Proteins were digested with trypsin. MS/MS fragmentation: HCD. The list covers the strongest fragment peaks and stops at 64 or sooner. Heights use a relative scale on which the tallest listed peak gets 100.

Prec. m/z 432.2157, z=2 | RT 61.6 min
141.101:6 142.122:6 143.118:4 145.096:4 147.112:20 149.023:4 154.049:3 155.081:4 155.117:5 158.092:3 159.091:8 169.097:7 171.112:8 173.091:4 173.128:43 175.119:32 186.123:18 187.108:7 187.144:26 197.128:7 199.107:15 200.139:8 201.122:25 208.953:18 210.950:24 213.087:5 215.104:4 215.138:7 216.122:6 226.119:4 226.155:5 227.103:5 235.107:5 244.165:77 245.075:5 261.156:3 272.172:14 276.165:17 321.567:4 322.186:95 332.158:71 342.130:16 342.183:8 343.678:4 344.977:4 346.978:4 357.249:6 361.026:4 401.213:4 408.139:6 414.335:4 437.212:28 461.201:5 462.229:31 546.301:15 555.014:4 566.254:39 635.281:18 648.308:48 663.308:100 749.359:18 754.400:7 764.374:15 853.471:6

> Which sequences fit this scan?
VTPEDFR 98%

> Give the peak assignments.
663.31 (y5) | 322.19 (y2) | 332.16 (y5++) | 173.13 (a2) | 566.25 (y4) | 175.12 (y1) | 437.21 (y3) | 201.12 (b2) | 342.13 (int(PED)) | 199.11 (int(TP)) | 171.11 (int(TP-CO)) | 227.10 (int(PE)) | 245.08 (int(ED)) | 158.09 (y1-NH3)

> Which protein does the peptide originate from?
Lytic murein transglycosylase (B9G79_05735, A0A1Z3N6K7, Bdellovibrio bacteriovorus), residues 192 to 198.

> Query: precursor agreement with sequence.
theoretical_mz=432.2165; error=-1.9 ppm.

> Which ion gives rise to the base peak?
Assignment for m/z 663.308: y5, i.e. the last 5 residues (PEDFR), charge 1+.